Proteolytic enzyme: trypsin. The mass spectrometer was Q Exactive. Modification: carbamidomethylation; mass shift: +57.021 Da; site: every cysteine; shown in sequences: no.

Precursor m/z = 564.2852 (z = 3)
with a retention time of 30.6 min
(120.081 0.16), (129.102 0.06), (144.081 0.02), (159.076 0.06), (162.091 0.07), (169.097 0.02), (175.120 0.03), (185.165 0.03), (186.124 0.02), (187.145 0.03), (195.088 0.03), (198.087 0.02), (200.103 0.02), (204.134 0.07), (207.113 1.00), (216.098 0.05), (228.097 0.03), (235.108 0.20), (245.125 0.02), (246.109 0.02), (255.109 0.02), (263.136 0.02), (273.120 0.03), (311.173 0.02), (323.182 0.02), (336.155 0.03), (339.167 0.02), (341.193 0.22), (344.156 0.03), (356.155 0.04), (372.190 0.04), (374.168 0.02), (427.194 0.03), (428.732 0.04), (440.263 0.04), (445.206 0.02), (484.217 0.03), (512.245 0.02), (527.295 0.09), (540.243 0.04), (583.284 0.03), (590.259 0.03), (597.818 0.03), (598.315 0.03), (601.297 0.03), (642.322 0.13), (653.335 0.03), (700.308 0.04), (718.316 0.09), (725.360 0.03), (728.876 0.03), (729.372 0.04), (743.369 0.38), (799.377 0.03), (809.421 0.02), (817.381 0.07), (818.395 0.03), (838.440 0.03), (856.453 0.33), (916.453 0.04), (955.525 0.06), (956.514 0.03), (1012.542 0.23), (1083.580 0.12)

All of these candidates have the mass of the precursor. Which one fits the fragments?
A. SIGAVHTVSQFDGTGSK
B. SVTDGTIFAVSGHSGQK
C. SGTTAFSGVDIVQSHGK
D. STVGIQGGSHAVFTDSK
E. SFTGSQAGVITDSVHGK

SFTGSQAGVITDSVHGK, candidate E.

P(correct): 0.99
Interpreted peaks: 207.11 = a2+ | 743.37 = y7+ | 856.45 = y8+ | 1012.54 = y10+ | 341.19 = y3+ | 235.11 = b2+ | 120.08 = immonium F | 642.32 = y6+ | 1083.58 = y11+ | 527.30 = y5+ | 718.32 = b8-H2O+ | 204.13 = y2+ | 817.38 = b9-H2O+ | 129.10 = y1-H2O+ | 159.08 = int(TG) | 955.53 = y9+ | 216.10 = int(SQ) | 729.37 = y15++ isotope | 428.73 = y8++ | 440.26 = y4+ | 372.19 = y7++ | 336.16 = b3+ | 725.36 = y7-H2O+ | 273.12 = int(GSQ) | 344.16 = int(GSQA) | 195.09 = int(HG) | 728.88 = y15++ | 838.44 = y8-H2O+ | 590.26 = b6-H2O+ | 228.10 = int(TGS-H2O) | 323.18 = y3-H2O+ | 246.11 = int(TGS) | 255.11 = int(GSQ-H2O) | 186.12 = y2-H2O+ | 198.09 = int(SQ-H2O) | 374.17 = int(TGSQ) | 200.10 = int(QA)